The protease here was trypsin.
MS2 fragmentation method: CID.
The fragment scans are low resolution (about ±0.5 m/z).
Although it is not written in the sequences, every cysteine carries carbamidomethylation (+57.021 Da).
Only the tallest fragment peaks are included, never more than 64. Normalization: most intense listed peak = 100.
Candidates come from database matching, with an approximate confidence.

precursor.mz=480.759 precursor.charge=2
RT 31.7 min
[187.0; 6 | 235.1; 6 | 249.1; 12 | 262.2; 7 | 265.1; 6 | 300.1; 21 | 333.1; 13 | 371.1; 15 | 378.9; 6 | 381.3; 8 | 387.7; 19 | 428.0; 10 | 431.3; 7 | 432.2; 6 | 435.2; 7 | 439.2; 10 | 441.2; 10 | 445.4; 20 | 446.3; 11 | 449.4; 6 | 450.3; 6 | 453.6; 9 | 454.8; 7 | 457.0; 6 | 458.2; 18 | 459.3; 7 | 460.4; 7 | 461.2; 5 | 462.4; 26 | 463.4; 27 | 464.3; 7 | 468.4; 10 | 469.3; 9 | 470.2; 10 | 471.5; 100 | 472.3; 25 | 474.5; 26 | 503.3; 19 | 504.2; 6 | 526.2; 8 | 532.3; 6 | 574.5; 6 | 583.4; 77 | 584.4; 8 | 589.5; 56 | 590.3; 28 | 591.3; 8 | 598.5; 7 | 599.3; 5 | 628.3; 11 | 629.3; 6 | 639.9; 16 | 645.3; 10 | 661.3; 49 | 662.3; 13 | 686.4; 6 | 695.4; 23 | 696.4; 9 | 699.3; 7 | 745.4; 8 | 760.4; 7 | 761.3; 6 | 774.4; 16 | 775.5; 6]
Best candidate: DAIASGIASR (99%)
PTMs: none; Chemical formula: C39H69N13O15; Calculated monoisotopic mass: 959.5036 Da; Bond coverage: 6 of 9; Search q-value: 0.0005
Interpreted peaks:
y2 262.2
y3 333.1
y5 503.3
y6 590.3
y7 661.3
y8 774.4
y8^2 387.7
b2 187.0
b3 300.1
b4 371.1
b5 458.2
b7 628.3
b8 699.3
p-H2O^2 471.5
b5 iso1 459.3
y5 iso1 504.2
y6 iso1 591.3
y7 iso1 662.3
y8 iso1 775.5